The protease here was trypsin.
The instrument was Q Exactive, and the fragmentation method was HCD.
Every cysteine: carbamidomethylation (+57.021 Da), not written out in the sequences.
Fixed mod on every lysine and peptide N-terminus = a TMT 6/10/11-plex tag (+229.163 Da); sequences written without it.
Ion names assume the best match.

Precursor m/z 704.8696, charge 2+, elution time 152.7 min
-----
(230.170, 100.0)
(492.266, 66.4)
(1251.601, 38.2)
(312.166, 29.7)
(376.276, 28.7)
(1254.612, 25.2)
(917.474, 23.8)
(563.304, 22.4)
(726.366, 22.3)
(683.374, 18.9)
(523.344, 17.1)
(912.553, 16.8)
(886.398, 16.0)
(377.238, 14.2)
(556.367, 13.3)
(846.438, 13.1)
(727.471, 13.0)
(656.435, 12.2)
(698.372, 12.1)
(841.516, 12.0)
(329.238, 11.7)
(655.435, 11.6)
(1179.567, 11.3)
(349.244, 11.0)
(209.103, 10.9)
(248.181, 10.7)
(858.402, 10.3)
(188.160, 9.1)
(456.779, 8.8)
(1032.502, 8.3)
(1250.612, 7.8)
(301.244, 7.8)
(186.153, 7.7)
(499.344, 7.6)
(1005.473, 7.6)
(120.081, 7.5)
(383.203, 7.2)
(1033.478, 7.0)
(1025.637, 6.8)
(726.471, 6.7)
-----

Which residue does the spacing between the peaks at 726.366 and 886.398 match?
The gap comes to 160.032. The residue that fits is cysteine (C) with carbamidomethylation, residue mass 160.031.

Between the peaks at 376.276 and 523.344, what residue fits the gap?
Peak-to-peak difference 147.068; matches phenylalanine (F), residue mass 147.068.

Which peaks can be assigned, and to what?
376.276 → y1 +K
523.344 → y2 +F
683.374 → y3 +C
846.438 → y4 +Y
917.474 → y5 +A
1032.502 → y6 +D
377.238 → b1 +F
492.266 → b2 +D
563.304 → b3 +A
726.366 → b4 +Y
886.398 → b5 +C
349.244 → a1
698.372 → a4
858.402 → a5
120.081 → immonium F
230.170 → tag ion

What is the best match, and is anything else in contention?
FDAYCFK
Match probability: 0.99

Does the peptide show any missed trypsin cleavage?
No site was missed.

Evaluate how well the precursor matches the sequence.
Taking 704.8704 as the calculated m/z, the error equals -1.1 ppm.

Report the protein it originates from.
Versican core protein (VCAN, P13611), residues 341 to 347.

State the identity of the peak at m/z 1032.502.
At m/z 1032.502 the ion is y6, which denotes the last 6 residues (DAYCFK), charge 1+.